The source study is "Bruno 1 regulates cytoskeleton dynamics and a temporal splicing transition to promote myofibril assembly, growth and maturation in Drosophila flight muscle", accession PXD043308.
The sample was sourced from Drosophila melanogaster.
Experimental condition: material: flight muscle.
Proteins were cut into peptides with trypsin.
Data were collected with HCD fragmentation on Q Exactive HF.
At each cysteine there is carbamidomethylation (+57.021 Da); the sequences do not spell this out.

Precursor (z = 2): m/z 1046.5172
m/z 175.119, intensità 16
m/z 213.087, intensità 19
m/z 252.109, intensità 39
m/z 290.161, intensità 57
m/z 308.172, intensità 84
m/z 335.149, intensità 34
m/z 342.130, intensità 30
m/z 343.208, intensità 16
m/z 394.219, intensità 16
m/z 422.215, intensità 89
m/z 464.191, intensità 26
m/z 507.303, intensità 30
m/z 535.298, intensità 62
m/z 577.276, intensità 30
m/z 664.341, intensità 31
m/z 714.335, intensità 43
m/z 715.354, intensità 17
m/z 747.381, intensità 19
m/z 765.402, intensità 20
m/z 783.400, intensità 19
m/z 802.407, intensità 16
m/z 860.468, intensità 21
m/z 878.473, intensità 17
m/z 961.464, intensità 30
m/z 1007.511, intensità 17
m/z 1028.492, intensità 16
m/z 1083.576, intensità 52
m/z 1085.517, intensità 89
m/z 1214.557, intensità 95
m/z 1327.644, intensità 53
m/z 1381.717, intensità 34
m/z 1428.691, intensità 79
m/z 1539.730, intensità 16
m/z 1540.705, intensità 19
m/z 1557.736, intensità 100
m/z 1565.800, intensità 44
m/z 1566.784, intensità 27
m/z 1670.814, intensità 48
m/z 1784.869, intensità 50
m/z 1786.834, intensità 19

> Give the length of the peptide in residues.
It has 18 residues.

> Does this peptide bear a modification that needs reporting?
No modification to report.

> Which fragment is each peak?
175.119 y1+ | 252.109 HN internal | 290.161 b3-H2O+ | 308.172 b3+ | 335.149 y2+ | 394.219 a4+ | 422.215 b4+ | 464.191 y3+ | 507.303 a5+ | 535.298 b5+ | 577.276 y4+ | 664.341 b6+ | 714.335 y5+ | 747.381 b7-H2O+ | 860.468 b8-H2O+ | 878.473 b8+ | 961.464 y16++ | 1007.511 b9+ | 1028.492 y8+ | 1085.517 y9+ | 1214.557 y10+ | 1327.644 y11+ | 1428.691 y12+ | 1539.730 y13-H2O+ | 1540.705 y13-NH3+ | 1557.736 y13+ | 1670.814 y14+ | 1784.869 y15+

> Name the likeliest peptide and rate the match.
- GLHNIETIEGTNVHLECR (prob. 99%)

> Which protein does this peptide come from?
Titin (sls, Q9I7U4), residues 1296 to 1313.

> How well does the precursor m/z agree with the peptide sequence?
The calculated value is m/z 1046.5156, and the resulting error is +1.5 ppm.

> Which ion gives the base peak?
The signal at m/z 1557.736 corresponds to y13+, namely the last 13 residues (ETIEGTNVHLECR), charge 1+.